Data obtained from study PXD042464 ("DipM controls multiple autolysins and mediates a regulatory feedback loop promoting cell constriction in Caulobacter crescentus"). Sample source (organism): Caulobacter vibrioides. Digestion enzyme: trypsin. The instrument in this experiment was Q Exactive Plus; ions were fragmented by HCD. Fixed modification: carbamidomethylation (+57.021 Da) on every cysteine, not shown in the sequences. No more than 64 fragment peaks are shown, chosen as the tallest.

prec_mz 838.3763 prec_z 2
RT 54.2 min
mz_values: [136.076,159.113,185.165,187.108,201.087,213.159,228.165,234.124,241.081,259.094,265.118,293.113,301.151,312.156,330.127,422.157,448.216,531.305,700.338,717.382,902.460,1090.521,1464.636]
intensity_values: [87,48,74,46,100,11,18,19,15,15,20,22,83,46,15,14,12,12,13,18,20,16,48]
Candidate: SVNFPVDYAATYEEA (60%); alternatively anything else (40%)
Peak identities:
- 201.087: y2-H2O
- 136.076: imm. Y
- 301.151: b3
- 159.113: a2
- 187.108: b2
- 312.156: int. PVD
- 293.113: int. YE
- 265.118: int. TY
- 241.081: int. EE-H2O
- 259.094: int. EE
- 330.127: y3-H2O
- 422.157: int. YEE
- 448.216: b4